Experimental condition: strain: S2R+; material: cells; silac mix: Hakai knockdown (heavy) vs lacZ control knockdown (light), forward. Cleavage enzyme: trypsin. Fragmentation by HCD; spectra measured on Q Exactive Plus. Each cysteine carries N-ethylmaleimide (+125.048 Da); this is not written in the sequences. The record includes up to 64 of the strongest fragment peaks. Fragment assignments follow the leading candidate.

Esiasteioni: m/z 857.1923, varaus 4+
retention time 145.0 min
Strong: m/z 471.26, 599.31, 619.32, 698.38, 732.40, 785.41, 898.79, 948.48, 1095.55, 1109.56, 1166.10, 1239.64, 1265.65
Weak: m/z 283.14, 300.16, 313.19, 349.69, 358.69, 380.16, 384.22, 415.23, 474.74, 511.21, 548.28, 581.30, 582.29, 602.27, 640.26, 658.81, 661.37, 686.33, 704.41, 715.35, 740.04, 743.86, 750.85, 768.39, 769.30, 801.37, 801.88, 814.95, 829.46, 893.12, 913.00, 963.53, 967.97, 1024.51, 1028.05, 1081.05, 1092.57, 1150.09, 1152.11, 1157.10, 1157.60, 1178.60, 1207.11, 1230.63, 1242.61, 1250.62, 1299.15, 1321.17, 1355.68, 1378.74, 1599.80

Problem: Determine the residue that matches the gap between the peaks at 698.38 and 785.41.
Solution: The difference is 87.03, which corresponds to serine (S), residue mass 87.03.

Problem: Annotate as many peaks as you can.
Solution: 313.19 y2; 384.22 y3; 471.26 y4; 599.31 y5; 300.16 y5 2+; 698.38 y6; 349.69 y6 2+; 785.41 y7; 948.48 y8; 474.74 y8 2+; 1095.55 y9; 1265.65 y11; 1378.74 y12; 814.95 y14 2+; 913.00 y16 2+; 963.53 y17 2+; 1028.05 y18 2+; 1092.57 y19 2+; 1150.09 y20 2+; 1178.60 y21 2+; 1207.11 y22 2+; 1250.62 y23 2+; 1299.15 y24 2+; 898.79 y25 3+; 548.28 b5; 661.37 b6; 732.40 b7; 829.46 b8; 415.23 b8 2+; 1242.61 b13; 686.33 b14 2+; 750.85 b15 2+; 801.37 b16 2+; 967.97 b19 2+; 1024.51 b20 2+; 1081.05 b21 2+; 1109.56 b22 2+; 740.04 b22 3+; 1166.10 b23 2+; 1239.64 b24 2+; 1321.17 b25 2+; 581.30 y5-H2O; 582.29 y5-NH3; 768.39 y7-NH3; 1599.80 y30-NH3 2+; 1157.10 b23-H2O 2+; 1230.63 b24-H2O 2+; 1355.68 b26-H2O 2+; 704.41 a7; 511.21 internal PPSGGD; 619.32 internal PEHALA; 801.88 b16 2+ 13C; 1157.60 b23-H2O 2+ 13C

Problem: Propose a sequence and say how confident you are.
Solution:
- LPEHALAPPSGGDEETPVHIIGLFYSVQSAQR[+10.0083], 0.99